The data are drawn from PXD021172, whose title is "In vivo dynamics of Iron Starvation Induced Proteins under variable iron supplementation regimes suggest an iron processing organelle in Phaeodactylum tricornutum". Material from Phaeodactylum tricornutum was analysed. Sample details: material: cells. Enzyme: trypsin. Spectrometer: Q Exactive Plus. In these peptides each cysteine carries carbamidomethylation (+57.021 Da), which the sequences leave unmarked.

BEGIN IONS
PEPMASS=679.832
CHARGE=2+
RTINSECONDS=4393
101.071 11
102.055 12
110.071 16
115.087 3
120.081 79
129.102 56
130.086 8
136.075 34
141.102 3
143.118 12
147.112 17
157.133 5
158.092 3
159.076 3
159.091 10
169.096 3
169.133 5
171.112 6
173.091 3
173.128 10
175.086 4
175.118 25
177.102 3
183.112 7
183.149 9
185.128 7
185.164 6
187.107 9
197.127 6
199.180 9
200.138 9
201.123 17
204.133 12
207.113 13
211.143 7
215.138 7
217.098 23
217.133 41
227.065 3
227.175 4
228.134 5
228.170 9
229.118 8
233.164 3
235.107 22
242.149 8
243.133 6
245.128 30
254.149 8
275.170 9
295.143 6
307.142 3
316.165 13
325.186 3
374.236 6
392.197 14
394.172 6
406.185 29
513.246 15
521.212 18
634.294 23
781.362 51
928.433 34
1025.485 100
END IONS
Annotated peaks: 120.081 is imm. F, 158.092 is y1-NH3, 169.096 is internal-SV-H2O, 169.133 is internal-VP-CO, 175.118 is y1, 187.107 is internal-SV, 197.127 is internal-VP, 201.123 is internal-LD-CO, 207.113 is a2, 217.098 is b2-H2O, 217.133 is internal-PF-CO, 229.118 is internal-LD, 235.107 is b2, 245.128 is internal-PF, 295.143 is internal-FF, 316.165 is b3-H2O, 392.197 is internal-PFF, 406.185 is y3, 513.246 is y8 2+, 521.212 is y4, 634.294 is y5, 781.362 is y6, 928.433 is y7, 1025.485 is y8
Peptide candidates:
1) FSVPFFLDACR: firm, 99%
Mods: only the fixed ones; Chemical formula: C64H91N15O16S; Monoisotopic mass: 1357.6489 Da; Intensity explained: 62%; Order taken from the database: F1-S2, A9-C10